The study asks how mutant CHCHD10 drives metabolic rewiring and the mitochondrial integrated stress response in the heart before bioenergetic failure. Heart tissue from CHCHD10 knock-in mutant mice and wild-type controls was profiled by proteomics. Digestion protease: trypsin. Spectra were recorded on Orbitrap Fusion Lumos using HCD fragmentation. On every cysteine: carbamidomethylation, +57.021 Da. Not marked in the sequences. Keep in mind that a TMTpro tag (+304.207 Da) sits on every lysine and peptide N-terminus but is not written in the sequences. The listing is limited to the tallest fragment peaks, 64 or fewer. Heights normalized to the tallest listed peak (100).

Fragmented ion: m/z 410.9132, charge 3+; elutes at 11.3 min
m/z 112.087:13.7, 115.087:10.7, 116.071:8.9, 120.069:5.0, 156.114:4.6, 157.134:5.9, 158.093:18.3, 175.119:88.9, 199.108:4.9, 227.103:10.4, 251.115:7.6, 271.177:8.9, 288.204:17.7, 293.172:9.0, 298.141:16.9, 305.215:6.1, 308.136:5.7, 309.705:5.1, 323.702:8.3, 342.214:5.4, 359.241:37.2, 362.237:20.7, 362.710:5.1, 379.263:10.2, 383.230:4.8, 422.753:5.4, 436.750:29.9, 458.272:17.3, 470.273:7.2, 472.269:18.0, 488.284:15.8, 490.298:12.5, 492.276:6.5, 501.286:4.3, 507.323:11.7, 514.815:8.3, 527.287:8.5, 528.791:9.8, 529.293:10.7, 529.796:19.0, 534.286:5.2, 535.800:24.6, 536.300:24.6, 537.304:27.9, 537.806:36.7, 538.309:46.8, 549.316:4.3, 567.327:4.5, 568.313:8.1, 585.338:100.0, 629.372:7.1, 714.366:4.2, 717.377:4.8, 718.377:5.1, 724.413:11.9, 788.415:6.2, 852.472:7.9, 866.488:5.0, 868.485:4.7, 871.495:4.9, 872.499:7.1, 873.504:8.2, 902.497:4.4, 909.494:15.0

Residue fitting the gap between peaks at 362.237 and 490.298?
Gap 128.061: glutamine (Q), residue mass 128.059.

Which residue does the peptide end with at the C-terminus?
Residue: arginine (R).

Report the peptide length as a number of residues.
8 amino acid residues.

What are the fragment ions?
175.119 is y1, 288.204 is y2, 359.241 is y3, 488.284 is y4, 585.338 is y5, 293.172 is y5++, 362.237 is b1, 490.298 is b2, 323.702 is b3++, 872.499 is b5, 436.750 is b5++, 472.269 is b6++, 158.093 is y1-NH3, 271.177 is y2-NH3, 342.214 is y3-NH3, 470.273 is y4-H2O, 567.327 is y5-H2O, 568.313 is y5-NH3, 724.413 is y6-NH3, 362.710 is y6-NH3++, 852.472 is y7-NH3, 629.372 is b3-NH3, 199.108 is int PE-CO, 227.103 is int PE, 298.141 is int PEA, 112.087 is R-NH3 immonium, 305.215 is tag ion

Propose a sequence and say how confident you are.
{"GQRPEAIR": 0.99}

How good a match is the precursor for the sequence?
Theoretical m/z 410.9128; mass error +1.0 ppm.